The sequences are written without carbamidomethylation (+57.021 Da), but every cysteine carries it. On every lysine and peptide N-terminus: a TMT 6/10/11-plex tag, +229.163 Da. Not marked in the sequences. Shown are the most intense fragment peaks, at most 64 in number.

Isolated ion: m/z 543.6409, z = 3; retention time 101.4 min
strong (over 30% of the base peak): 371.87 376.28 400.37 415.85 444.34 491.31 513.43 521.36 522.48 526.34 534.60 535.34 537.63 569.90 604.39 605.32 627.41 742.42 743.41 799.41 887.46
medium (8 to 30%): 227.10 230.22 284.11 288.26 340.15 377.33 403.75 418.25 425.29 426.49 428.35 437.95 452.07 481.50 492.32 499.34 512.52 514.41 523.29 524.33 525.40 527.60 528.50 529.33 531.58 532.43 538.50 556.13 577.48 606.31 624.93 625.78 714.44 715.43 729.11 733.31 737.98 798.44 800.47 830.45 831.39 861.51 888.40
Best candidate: S(+27.99)FLHGPELDK (85%)
Formula: C69[13C]8H119N15[15N]2O21 | Precursor error: +2.0 ppm | Matched intensity: 59% | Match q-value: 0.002 | Protein: CD70 antigen (CD70, P32970) | Protein positions: 84-93 | Observed mass: 1627.901 Da | Residues the ladder does not order: S1-L3
Annotation: 491.31 (y2), 605.32 (b3), 742.42 (b4), 513.43 (b7(2+)), 537.63 (precursor-H2O(3+)), 376.28 (y1), 604.39 (y3), 400.37 (b5(2+)), 444.34 (y6(2+)), 627.41 (b9(2+)), 415.85 (y5(2+)), 371.87 (b4(2+)), 799.41 (b5), 887.46 (y6), 743.41 (b4 M+1), 830.45 (y5), 606.31 (b3 M+1), 714.44 (a4), 733.31 (y4), 888.40 (y6 M+1), 377.33 (y1 M+1), 831.39 (y5 M+1), 800.47 (b5 M+1)

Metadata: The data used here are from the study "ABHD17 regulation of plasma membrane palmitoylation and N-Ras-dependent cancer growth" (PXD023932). This one is from Homo sapiens. Experimental condition: strain: OCI-AML3; material: cells. Proteins were proteolysed with trypsin. The technique used to fragment the peptides was CID. MS2 resolution: low (0.5 m/z tolerance).